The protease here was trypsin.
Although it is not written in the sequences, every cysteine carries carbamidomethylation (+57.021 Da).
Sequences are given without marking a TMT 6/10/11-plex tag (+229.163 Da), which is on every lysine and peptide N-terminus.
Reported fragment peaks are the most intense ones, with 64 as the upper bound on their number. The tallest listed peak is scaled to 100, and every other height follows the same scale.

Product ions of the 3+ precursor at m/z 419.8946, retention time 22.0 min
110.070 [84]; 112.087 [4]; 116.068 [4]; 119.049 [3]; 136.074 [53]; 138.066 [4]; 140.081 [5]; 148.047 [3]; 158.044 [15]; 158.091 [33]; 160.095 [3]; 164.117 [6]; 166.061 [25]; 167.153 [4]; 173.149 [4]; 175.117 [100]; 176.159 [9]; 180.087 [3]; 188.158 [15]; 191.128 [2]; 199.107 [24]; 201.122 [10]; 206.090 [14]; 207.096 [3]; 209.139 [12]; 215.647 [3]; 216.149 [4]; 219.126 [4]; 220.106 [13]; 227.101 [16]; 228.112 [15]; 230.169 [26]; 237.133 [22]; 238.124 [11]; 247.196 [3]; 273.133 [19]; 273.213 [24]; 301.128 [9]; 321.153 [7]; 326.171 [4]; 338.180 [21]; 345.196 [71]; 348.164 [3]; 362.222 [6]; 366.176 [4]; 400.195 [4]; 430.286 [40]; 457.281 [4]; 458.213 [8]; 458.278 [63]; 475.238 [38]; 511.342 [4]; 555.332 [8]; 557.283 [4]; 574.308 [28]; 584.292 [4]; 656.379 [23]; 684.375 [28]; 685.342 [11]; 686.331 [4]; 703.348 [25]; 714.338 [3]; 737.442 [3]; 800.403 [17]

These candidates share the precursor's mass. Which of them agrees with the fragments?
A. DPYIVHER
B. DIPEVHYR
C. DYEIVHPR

B; DIPEVHYR. Looking at matched b and y ions, we get 2 for A, 11 for B and 2 for C.

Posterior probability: 99%
Peaks accounted for: 110.070 is Imm-H, 112.087 is Imm-R-NH3, 136.074 is Imm-Y, 158.091 is y_1-NH3+, 175.117 is y_1+, 199.107 is int(PE-CO), 209.139 is int(VH-CO), 227.101 is int(PE), 230.169 is intact tag, 237.133 is int(VH), 238.124 is y_3++, 273.133 is int(HY-CO), 301.128 is int(HY), 321.153 is y_2-NH3+, 326.171 is int(PEV), 338.180 is y_2+, 345.196 is b_1+, 348.164 is int(EVH-H2O), 366.176 is int(EVH), 400.195 is int(VHY), 430.286 is a_2+, 458.213 is y_3-NH3+, 458.278 is b_2+, 475.238 is y_3+, 555.332 is b_3+, 557.283 is y_4-NH3+, 574.308 is y_4+, 656.379 is a_4+, 684.375 is b_4+, 685.342 is y_5-H2O+, 686.331 is y_5-NH3+, 703.348 is y_5+, 800.403 is y_6+